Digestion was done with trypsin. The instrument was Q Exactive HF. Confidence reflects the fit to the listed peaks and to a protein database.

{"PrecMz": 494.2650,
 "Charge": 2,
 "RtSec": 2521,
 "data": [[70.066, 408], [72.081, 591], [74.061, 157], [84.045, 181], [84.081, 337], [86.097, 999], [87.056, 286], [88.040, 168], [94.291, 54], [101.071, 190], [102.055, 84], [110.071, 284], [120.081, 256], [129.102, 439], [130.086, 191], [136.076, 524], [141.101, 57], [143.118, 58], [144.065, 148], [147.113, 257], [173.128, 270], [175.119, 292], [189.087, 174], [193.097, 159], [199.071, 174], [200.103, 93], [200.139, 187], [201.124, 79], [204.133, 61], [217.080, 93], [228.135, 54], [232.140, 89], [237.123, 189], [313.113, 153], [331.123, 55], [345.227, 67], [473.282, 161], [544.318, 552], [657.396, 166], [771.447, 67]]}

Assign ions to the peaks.
immonium L/I at 86.097 | y5 at 544.318 | y1 at 175.119 | immonium N at 87.056 | immonium Q at 101.071 | immonium Q-NH3 at 84.045 | b2-H2O at 199.071 | a2 at 189.087 | a1 at 88.040 | y6 at 657.396 | y4 at 473.282 | immonium T at 74.061 | b3-H2O at 313.113 | b2 at 217.080 | y2 at 232.140 | y7 at 771.447 | y3 at 345.227 | b3 at 331.123

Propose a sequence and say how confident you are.
1. DTNIAQIGR (near certain, 99%)

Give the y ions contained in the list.
y1, y2, y3, y4, y5, y6 and y7.

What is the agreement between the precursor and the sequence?
The theoretical m/z is 494.2645, which gives an error of +1.0 ppm.

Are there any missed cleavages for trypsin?
Missed cleavages: none.